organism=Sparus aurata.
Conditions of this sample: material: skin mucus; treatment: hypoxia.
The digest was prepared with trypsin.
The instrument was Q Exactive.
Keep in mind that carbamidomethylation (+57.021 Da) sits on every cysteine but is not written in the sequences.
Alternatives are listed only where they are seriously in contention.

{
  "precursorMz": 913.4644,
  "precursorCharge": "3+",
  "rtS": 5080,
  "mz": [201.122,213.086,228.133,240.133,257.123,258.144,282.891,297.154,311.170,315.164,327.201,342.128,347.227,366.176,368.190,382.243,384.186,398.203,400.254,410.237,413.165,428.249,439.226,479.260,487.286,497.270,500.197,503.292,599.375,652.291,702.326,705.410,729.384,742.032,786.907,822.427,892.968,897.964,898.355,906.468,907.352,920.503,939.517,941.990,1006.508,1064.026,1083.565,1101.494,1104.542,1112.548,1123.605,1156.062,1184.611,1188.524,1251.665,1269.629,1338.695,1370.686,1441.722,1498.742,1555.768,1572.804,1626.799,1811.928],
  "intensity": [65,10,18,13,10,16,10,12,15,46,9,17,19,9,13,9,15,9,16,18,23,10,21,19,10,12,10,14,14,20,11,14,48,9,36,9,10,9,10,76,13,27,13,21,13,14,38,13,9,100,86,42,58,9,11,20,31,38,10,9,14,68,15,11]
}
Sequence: TVGGLSPDEAPAAPHSQPSPIPEAGSLR
Confidence in the match: almost certain
Alternative assignments: none
Calculated monoisotopic mass: 2737.3671 Da
Precursor error: +1.6 ppm
Explained intensity: 66%
Cleavages seen: 17 of 27
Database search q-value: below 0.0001
Organism: Sparus aurata
Neutral mass: 2737.371 Da
Order not fixed by the main ion series: T1-V2, P11-A12, P14-H15, P18-S19, P20-I21, P22-E23, A24-R28
Fragment ions: 1112.55 = y_22++, 1123.61 = y_11, 906.47 = y_18++, 1572.80 = y_15, 201.12 = b_2, 729.38 = y_7, 315.16 = b_4, 1156.06 = y_23++, 786.91 = y_15++, 1338.70 = y_13, 413.17 = internal PDEA, 941.99 = y_19++, 1269.63 = y_26++, 410.24 = b_5-H2O, 228.13 = internal GGL, 342.13 = internal PDE, 400.25 = a_5, 258.14 = b_3, 311.17 = internal APAA, 1555.77 = y_15-NH3, 503.29 = y_5, 1064.03 = y_21++, 1006.51 = y_20++, 240.13 = b_3-H2O, 939.52 = y_9, 497.27 = b_6-H2O, 297.15 = b_4-H2O, 1251.67 = y_12, 1811.93 = y_18, 213.09 = internal PD, 428.25 = b_5, 822.43 = y_16++, 327.20 = internal VGGL, 897.96 = y_18-NH3++